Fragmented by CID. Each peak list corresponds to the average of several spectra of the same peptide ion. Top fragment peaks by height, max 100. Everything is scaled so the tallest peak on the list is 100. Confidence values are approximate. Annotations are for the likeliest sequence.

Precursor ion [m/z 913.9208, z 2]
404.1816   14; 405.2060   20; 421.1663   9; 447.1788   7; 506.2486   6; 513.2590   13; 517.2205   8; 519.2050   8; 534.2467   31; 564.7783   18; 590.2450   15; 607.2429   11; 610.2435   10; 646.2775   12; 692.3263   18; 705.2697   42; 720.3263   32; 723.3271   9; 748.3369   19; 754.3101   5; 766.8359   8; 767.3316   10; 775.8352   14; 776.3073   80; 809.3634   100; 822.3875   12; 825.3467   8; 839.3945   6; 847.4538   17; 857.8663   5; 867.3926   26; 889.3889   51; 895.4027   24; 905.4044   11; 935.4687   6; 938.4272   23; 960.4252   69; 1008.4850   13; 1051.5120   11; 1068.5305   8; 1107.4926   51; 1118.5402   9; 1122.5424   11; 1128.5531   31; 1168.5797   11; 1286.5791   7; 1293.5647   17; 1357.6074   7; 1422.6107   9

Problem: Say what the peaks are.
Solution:
  404.1816 y4
  519.2050 y5 +D
  590.2450 y6 +A
  705.2697 y7 +D
  776.3073 y8 +A
  889.3889 y9 +L
  960.4252 y10 +A
  1107.4926 y11 +F
  1293.5647 y12 +W
  1422.6107 y13 +E
  775.8352 y14²⁺ +Q
  405.2060 b3 +IYQ
  534.2467 b4 +E
  720.3263 b5 +W
  867.3926 b6 +F
  938.4272 b7 +A
  1051.5120 b8 +L
  1122.5424 b9 +A
  766.8359 y14-H2O²⁺
  767.3316 y14-NH3²⁺
  517.2205 b4-NH3
  506.2486 a4
  692.3263 a5
  839.3945 a6
  905.4044 parent-NH3²⁺
  421.1663 internal YQE
  607.2429 internal YQEW

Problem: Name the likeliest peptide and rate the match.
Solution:
- IYQEWFALADADGDGR | almost certain, 99%

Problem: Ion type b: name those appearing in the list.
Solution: b3, b4, b5, b6, b7, b8 and b9.

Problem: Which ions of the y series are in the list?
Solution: y4, y5, y6, y7, y8, y9, y10, y11, y12, y13 and y14.

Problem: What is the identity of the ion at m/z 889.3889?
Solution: Assignment for m/z 889.3889: y9, i.e. the last 9 residues (LADADGDGR), charge 1+.